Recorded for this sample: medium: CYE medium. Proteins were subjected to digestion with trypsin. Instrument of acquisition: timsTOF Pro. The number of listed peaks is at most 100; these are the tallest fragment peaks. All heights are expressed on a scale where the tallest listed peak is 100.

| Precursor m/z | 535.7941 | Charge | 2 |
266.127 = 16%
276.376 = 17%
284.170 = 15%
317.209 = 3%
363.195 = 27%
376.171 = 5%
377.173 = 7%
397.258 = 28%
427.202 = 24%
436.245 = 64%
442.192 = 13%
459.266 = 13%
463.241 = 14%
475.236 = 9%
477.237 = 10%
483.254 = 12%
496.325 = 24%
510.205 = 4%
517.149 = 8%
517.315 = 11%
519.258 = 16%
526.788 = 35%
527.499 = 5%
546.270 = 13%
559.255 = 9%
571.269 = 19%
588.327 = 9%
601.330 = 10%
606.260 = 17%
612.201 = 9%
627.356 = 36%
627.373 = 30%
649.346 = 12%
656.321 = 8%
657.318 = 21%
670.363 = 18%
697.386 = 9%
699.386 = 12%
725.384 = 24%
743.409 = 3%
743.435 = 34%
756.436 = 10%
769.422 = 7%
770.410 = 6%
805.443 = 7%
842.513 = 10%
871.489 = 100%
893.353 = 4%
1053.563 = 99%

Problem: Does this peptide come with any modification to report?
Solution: Nope.

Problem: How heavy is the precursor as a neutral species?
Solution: Mass (neutral) 1069.574 Da, computed as (m/z − 1.00728) × 2.

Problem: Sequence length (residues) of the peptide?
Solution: A total of 9 residues.

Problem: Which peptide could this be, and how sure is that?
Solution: QAPFMVLHK
Probability correct: 99%

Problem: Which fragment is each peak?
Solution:
284.17: y2
397.26: y3
496.33: y4
627.37: y5
871.49: y7
436.25: y7^2
427.20: b4-NH3
656.32: b6-H2O
657.32: b6-NH3
769.42: b7-H2O
526.79: parent-H2O^2
376.17: int. PFM
475.24: int. PFMV
588.33: int. PFMVL
725.38: int. PFMVLH

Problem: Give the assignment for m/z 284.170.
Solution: m/z 284.170: y2, the last 2 residues (HK), charge 1+.

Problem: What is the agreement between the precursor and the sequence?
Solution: Theoretical m/z = 535.7944, thus error = -0.6 ppm.

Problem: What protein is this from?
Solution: N-acetylmuramoyl-L-alanine amidase (SAMN05444388_10255, A0A1M6XRN2), residues 201 to 209 (shared; other genes: 1).

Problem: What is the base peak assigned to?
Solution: Peak m/z 871.489 -> y7: the last 7 residues (PFMVLHK), charge 1+.